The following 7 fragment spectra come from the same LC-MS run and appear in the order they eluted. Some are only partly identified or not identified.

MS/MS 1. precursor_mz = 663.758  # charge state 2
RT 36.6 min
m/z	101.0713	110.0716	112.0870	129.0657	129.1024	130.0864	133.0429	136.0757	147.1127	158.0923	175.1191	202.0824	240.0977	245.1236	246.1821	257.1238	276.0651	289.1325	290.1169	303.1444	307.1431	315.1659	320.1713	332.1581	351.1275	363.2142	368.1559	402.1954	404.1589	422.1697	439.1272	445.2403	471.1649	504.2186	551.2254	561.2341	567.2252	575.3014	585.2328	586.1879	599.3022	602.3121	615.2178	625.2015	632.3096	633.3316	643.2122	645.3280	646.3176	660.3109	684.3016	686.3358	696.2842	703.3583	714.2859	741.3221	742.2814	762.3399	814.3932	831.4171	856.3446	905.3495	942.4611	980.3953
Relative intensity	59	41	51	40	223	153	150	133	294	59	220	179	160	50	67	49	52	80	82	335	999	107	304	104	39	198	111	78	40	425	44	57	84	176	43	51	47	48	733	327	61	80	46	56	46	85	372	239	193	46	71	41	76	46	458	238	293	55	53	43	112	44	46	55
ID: YRC[Trioxidation]DGVYDC[Carbamidomethyl]K
Estimated confidence: probable
Other candidates: none in contention
Peak assignments: 112.09 (imm R-NH3), 129.10 (y1-H2O), 130.09 (y1-NH3), 133.04 (imm C(cam)), 136.08 (imm Y), 147.11 (y1), 276.07 (int. DC[Carbamidomethyl]), 289.13 (y2-H2O), 290.12 (y2-NH3), 303.14 (b2-NH3), 307.14 (y2), 320.17 (b2), 404.16 (y3-H2O), 422.17 (y3), 439.13 (int. YDC[Carbamidomethyl]), 471.16 (b3), 567.23 (y4-H2O), 585.23 (y4), 586.19 (b4), 615.22 (a5), 625.20 (b5-H2O), 643.21 (b5), 684.30 (y5), 714.29 (a6), 741.32 (y6), 742.28 (b6), 856.34 (y7), 905.35 (b7)

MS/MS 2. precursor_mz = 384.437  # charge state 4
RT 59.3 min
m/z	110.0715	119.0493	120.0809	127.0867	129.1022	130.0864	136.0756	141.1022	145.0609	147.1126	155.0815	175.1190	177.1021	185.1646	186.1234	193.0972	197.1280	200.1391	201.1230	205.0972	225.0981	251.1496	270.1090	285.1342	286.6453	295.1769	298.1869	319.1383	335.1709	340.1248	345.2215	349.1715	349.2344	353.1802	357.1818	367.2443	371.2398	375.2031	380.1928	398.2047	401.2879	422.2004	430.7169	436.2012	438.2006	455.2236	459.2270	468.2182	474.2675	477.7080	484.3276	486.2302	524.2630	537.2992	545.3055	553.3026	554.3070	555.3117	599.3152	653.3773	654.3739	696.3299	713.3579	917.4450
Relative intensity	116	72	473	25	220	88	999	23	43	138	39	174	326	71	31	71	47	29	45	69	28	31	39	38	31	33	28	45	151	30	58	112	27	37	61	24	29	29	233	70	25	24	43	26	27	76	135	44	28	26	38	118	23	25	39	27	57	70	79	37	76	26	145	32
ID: KGPN[Deamidated]GYGFNLHSDK
Estimated confidence: probable
Other candidates: none in contention
Peak assignments: 110.07 (imm H), 120.08 (imm F), 127.09 (int. GP-CO), 129.10 (y1-H2O), 130.09 (y1-NH3), 136.08 (imm Y), 147.11 (y1), 155.08 (int. GP), 177.10 (int. GF-CO), 186.12 (b2), 205.10 (int. GF), 225.10 (int. HS), 251.15 (int. LH), 270.11 (int. GPN[Deamidated]), 319.14 (int. GFN), 340.12 (int. HSD), 349.17 (y3), 357.18 (y6²⁺), 375.20 (int. FNL), 380.19 (b4-H2O), 398.20 (b4), 422.20 (y7-NH3²⁺), 430.72 (y7²⁺), 438.20 (b5-NH3), 455.22 (b5), 459.23 (y8²⁺), 468.22 (y4-H2O), 486.23 (y4), 599.32 (y5), 696.33 (y6-NH3), 713.36 (y6), 917.45 (y8)

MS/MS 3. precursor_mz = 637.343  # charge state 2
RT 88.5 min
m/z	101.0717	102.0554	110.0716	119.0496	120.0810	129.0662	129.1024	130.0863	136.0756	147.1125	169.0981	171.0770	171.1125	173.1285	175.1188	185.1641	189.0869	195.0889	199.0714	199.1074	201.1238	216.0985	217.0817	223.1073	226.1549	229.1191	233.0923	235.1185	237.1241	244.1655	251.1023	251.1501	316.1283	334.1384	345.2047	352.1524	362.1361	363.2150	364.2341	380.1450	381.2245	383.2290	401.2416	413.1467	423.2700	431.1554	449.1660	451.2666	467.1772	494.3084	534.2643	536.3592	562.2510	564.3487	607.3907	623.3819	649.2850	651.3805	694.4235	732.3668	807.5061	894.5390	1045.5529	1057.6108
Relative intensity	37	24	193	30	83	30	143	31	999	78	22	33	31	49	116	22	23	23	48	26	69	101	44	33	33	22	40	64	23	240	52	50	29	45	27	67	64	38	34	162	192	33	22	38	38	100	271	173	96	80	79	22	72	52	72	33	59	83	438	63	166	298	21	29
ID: [Formyl]-STYSISIIHPK
Estimated confidence: probable
Other candidates: none in contention
Peak assignments: 110.07 (imm H), 129.10 (y1-H2O), 130.09 (y1-NH3), 136.08 (imm Y), 147.11 (y1), 173.13 (int. SI-CO), 189.09 (a2), 199.07 (b2-H2O), 201.12 (int. SI), 217.08 (b2), 223.11 (int. YS-CO), 226.15 (y2-H2O), 233.09 (int. YS-H2O), 235.12 (int. HP), 244.17 (y2), 251.10 (int. YS), 251.15 (int. IH), 352.15 (a3), 362.14 (b3-H2O), 363.22 (y3-H2O), 364.23 (int. IIH), 380.15 (b3), 381.22 (y3), 401.24 (int. SISI), 449.17 (b4-H2O), 451.27 (int. SIIH), 467.18 (b4), 494.31 (y4), 562.25 (b5-H2O), 607.39 (y5), 649.29 (b6-H2O), 694.42 (y6), 807.51 (y7), 894.54 (y8), 1057.61 (y9)

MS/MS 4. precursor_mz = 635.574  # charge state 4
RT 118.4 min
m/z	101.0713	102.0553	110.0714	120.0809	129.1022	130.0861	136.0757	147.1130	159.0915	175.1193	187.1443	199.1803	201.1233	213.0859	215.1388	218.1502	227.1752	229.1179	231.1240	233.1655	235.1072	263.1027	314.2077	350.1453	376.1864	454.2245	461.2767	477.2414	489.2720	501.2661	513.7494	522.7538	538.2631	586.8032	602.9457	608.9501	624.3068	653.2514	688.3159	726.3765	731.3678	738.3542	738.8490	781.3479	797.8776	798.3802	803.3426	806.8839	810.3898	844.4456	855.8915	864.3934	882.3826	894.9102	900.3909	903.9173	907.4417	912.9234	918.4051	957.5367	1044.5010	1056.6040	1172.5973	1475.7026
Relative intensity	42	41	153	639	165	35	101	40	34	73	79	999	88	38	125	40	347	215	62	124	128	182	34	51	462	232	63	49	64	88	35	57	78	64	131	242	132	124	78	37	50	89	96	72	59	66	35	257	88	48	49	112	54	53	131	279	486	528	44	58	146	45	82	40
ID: LIIDFIPN[Deamidated]HTSDKHPWFQSSR
Estimated confidence: secure
Other candidates: none in contention
Peak assignments: 101.07 (imm Q), 110.07 (imm H), 120.08 (imm F), 159.09 (imm W), 175.12 (y1), 199.18 (a2), 201.12 (int. ID-CO), 213.09 (int. PN[Deamidated]), 227.18 (b2), 229.12 (int. ID), 235.11 (int. DF-CO), 263.10 (int. DF), 350.15 (int. PN[Deamidated]H), 376.19 (int. IDF), 454.22 (y7²⁺), 477.24 (y4), 489.27 (int. IIDF), 513.75 (y8-H2O²⁺), 522.75 (y8²⁺), 538.26 (y13³⁺), 586.80 (y9²⁺), 608.95 (y15³⁺), 624.31 (y5), 653.25 (int. PN[Deamidated]HTSD), 738.35 (y12²⁺), 738.85 (y12²⁺+i), 797.88 (y13-H2O²⁺), 798.38 (y13-H2O²⁺+i), 806.88 (y13²⁺), 810.39 (y6), 855.89 (y14-NH3²⁺), 864.39 (y14²⁺), 903.92 (y15-H2O²⁺), 907.44 (y7), 912.92 (y15²⁺), 1044.50 (y8), 1172.60 (y9), 1475.70 (y12)

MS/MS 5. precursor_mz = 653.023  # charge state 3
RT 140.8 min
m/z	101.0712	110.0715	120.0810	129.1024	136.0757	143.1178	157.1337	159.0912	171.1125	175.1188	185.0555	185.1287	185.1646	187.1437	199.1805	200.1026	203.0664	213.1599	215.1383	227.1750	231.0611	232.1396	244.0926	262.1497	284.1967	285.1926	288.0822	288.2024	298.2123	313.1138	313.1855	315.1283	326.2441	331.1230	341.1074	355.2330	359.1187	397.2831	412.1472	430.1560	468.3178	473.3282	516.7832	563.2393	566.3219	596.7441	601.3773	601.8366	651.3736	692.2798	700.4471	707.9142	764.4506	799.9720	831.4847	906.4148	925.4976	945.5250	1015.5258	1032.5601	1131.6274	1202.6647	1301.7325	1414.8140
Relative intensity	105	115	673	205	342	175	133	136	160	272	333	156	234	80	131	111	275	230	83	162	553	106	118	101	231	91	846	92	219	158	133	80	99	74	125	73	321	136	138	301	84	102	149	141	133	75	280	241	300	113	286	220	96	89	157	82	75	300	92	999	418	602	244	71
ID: DDGAAILVAVSNMVQK[Carbamidomethyl]IR
Estimated confidence: favoured
Other candidates: none in contention
Peak assignments: 101.07 (imm Q), 143.12 (int. VA-CO), 157.13 (int. AI-CO), 171.11 (int. VA), 175.12 (y1), 185.13 (int. AI), 185.16 (int. LV-CO), 199.18 (int. IL-CO), 200.10 (int. GAA), 203.07 (a2), 213.16 (int. LV), 227.18 (int. IL), 231.06 (b2), 244.09 (int. DGA), 284.20 (int. LVA), 288.08 (b3), 288.20 (y2), 298.21 (int. AIL), 313.19 (int. GAAI), 315.13 (int. DGAA), 326.24 (int. ILV), 331.12 (a4), 341.11 (b4-H2O), 359.12 (b4), 397.28 (int. AILV), 412.15 (b5-H2O), 430.16 (b5), 516.78 (y8²⁺), 566.32 (y9²⁺), 601.38 (y4), 601.84 (y10²⁺), 651.37 (y11²⁺), 700.45 (y5), 707.91 (y12²⁺), 764.45 (y13²⁺), 799.97 (y14²⁺), 831.48 (y6), 925.50 (b10), 945.53 (y7), 1015.53 (y8-NH3), 1032.56 (y8), 1131.63 (y9), 1202.66 (y10), 1301.73 (y11), 1414.81 (y12)

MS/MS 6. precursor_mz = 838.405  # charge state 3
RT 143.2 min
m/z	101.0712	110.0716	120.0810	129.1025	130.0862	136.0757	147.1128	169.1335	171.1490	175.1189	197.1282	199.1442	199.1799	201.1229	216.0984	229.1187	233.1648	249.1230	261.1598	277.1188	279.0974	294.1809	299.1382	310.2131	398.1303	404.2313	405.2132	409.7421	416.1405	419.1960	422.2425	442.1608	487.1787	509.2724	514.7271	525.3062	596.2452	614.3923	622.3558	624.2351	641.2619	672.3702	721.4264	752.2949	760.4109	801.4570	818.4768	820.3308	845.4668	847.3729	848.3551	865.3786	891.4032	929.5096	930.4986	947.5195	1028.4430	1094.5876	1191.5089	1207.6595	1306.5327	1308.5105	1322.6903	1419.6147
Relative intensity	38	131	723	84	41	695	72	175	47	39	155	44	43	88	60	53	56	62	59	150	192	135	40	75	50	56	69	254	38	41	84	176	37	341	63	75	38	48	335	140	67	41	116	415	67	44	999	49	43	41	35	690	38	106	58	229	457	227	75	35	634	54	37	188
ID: [Formyl]-DNSAAHQIYYDLFEPVLSQFK
Estimated confidence: favoured
Other candidates: none in contention
Peak assignments: 101.07 (imm Q), 110.07 (imm H), 120.08 (imm F), 129.10 (y1-H2O), 130.09 (y1-NH3), 136.08 (imm Y), 147.11 (y1), 169.13 (int. PV-CO), 197.13 (int. PV), 201.12 (int. LS), 216.10 (int. SQ), 229.12 (int. DL), 233.16 (int. LF-CO), 249.12 (int. FE-CO), 261.16 (int. LF), 277.12 (int. FE), 279.10 (int. YD), 294.18 (y2), 310.21 (int. PVL), 398.13 (b4-H2O), 404.23 (y3-H2O), 405.21 (y3-NH3), 409.74 (y7²⁺), 416.14 (b4), 422.24 (y3), 442.16 (int. YYD), 487.18 (b5), 509.27 (y4), 514.73 (b9²⁺), 525.31 (int. PVLSQ), 596.25 (a6), 622.36 (y5), 624.24 (b6), 672.37 (int. PVLSQF), 721.43 (y6), 752.29 (b7), 801.46 (y7-NH3), 818.48 (y7), 847.37 (b8-H2O), 865.38 (b8), 929.51 (y8-H2O), 930.50 (y8-NH3), 947.52 (y8), 1028.44 (b9), 1094.59 (y9), 1191.51 (b10), 1306.53 (b11), 1322.69 (y11), 1419.61 (b12)

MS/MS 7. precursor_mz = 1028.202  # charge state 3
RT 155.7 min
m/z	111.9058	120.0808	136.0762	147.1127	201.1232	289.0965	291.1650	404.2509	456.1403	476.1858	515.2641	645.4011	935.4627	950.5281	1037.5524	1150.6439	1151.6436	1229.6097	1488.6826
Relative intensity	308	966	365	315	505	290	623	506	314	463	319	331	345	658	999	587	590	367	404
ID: AC[Carbamidomethyl]GLLGSLYFFIC[Carbamidomethyl]SLDILSSAFQLLGSK as its M+2 isotope
Estimated confidence: probable
Other candidates: none in contention
Peak assignments: 120.08 (imm F), 136.08 (imm Y), 147.11 (y1), 201.12 (int. SL), 289.10 (b3), 291.17 (y3), 404.25 (y4), 515.26 (b5), 645.40 (y6), 935.46 (b9), 950.53 (y9), 1037.55 (y10), 1150.64 (y11), 1151.64 (y11+i), 1229.61 (b11)

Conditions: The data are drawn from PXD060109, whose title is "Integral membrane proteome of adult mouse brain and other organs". organism=Mus musculus. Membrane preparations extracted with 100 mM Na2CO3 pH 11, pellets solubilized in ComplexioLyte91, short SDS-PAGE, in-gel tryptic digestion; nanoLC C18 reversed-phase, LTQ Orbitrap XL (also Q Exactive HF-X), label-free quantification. Experimental condition: genotype: wild type; material: kidney; extract: integral membrane fraction (carbonate-extracted); time: adult. For digestion, trypsin was used.